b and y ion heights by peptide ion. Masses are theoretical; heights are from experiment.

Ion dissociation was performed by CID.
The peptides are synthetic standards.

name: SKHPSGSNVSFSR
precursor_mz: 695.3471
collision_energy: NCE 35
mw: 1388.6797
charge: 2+
moz: [216.134, 353.193, 496.251, 519.254, 587.784, 595.320, 709.363, 796.395, 853.416, 894.443, 940.448, 1037.501, 1174.560]
abundance: [2, 9, 2, 12, 49, 2, 1, 1, 5, 1, 13, 100, 7]
assignment: ["b2", "b3", "y4", "y10 2+", "y11 2+", "y5", "y6", "y7", "y8", "b9", "y9", "y10", "y11"]

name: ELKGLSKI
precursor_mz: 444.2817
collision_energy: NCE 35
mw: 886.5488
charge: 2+
moz: [132.102, 243.134, 260.197, 271.171, 314.687, 323.218, 347.229, 371.229, 378.734, 379.760, 428.250, 460.313, 517.334, 541.334, 628.366, 645.429, 756.461, 758.513]
abundance: [11, 9, 11, 1, 7, 29, 17, 7, 100, 89, 4, 5, 58, 8, 11, 31, 46, 3]
assignment: ["y1", "b2", "y2", "b5 2+", "b6 2+", "y6 2+", "y3", "b3", "b7 2+", "y7 2+", "b4", "y4", "y5", "b5", "b6", "y6", "b7", "y7"]

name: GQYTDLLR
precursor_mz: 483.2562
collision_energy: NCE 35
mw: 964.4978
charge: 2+
moz: [175.119, 186.087, 288.203, 349.151, 390.716, 401.287, 450.198, 454.745, 516.314, 565.225, 617.362, 678.309, 780.425, 791.393]
abundance: [5, 37, 7, 18, 4, 6, 7, 13, 13, 3, 42, 3, 100, 6]
assignment: ["y1", "b2", "y2", "b3", "y6 2+", "y3", "b4", "y7 2+", "y4", "b5", "y5", "b6", "y6", "b7"]

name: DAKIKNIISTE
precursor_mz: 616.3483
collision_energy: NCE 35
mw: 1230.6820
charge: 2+
moz: [187.071, 249.108, 278.676, 315.166, 336.140, 392.240, 428.250, 449.224, 459.269, 492.298, 523.316, 542.822, 556.345, 558.835, 562.308, 670.388, 676.351, 783.472, 804.446, 896.556, 917.530, 983.588, 1045.625, 1084.636]
abundance: [3, 22, 2, 7, 19, 4, 32, 18, 4, 6, 66, 48, 16, 63, 11, 7, 12, 31, 37, 100, 33, 31, 4, 7]
assignment: ["b2", "y2", "b5 2+", "b3", "y3", "b7 2+", "b4", "y4", "y8 2+", "b9 2+", "y9 2+", "b10 2+", "b5", "y10 2+", "y5", "b6", "y6", "b7", "y7", "b8", "y8", "b9", "y9", "b10"]

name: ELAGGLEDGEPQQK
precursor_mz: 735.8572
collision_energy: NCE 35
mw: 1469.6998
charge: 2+
moz: [243.134, 275.171, 314.171, 428.214, 465.712, 500.283, 541.298, 579.275, 614.794, 629.325, 670.341, 671.336, 686.347, 785.368, 801.374, 842.389, 930.416, 971.432, 1043.500, 1100.522, 1157.543, 1196.543, 1228.580, 1324.602]
abundance: [2, 3, 1, 4, 2, 100, 7, 6, 25, 5, 7, 3, 19, 8, 26, 2, 33, 35, 7, 7, 15, 3, 5, 3]
assignment: ["b2", "y2", "b3", "b5", "y8 2+", "y4", "b6", "y11 2+", "y12 2+", "y5", "b7", "y13 2+", "y6", "b8", "y7", "b9", "y8", "b10", "y9", "y10", "y11", "b12", "y12", "b13"]

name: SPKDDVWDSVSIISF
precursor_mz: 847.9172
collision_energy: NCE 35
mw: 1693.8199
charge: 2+
moz: [253.118, 313.187, 366.202, 414.698, 428.214, 472.211, 479.286, 515.727, 543.241, 565.262, 566.318, 608.778, 642.309, 665.387, 721.862, 752.419, 765.378, 804.401, 828.389, 867.446, 943.416, 1030.448, 1053.525, 1129.516, 1152.594, 1216.548, 1267.620, 1329.632, 1442.716]
abundance: [8, 4, 20, 1, 4, 12, 8, 4, 7, 3, 19, 18, 93, 38, 100, 24, 78, 22, 72, 8, 54, 19, 35, 97, 8, 28, 3, 88, 43]
assignment: ["y2", "b3", "y3", "b7 2+", "b4", "b8 2+", "y4", "b9 2+", "b5", "b10 2+", "y5", "b11 2+", "b6", "y6", "b13 2+", "y7", "b14 2+", "y14 2+", "b7", "y8", "b8", "b9", "y9", "b10", "y10", "b11", "y11", "b12", "b13"]

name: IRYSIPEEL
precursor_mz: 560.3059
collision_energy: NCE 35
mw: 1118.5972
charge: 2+
moz: [260.648, 261.145, 270.192, 365.716, 390.187, 430.237, 433.256, 487.240, 494.759, 503.764, 520.288, 600.324, 633.372, 687.356, 730.425, 850.419, 859.467, 988.510]
abundance: [2, 5, 1, 2, 1, 7, 8, 92, 100, 18, 3, 1, 98, 4, 3, 1, 12, 9]
assignment: ["b4 2+", "y2", "b2", "b6 2+", "y3", "b7 2+", "b3", "y4", "b8 2+", "y8 2+", "b4", "y5", "b5", "y6", "b6", "y7", "b7", "b8"]

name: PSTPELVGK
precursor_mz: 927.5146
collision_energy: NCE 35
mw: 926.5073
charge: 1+
moz: [303.203, 383.193, 416.287, 512.235, 545.329, 625.319, 642.382, 724.388, 743.430, 781.409, 830.462]
abundance: [3, 2, 14, 12, 4, 28, 100, 61, 26, 18, 5]
assignment: ["y3", "b4", "y4", "b5", "y5", "b6", "y6", "b7", "y7", "b8", "y8"]

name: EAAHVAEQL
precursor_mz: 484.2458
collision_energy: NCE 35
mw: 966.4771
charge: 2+
moz: [201.087, 260.160, 354.669, 384.206, 389.203, 418.698, 419.725, 460.240, 508.251, 559.309, 579.289, 708.331, 767.405, 836.390]
abundance: [5, 34, 23, 5, 16, 100, 52, 7, 5, 2, 18, 36, 7, 27]
assignment: ["b2", "y2", "b7 2+", "y7 2+", "y3", "b8 2+", "y8 2+", "y4", "b5", "y5", "b6", "b7", "y7", "b8"]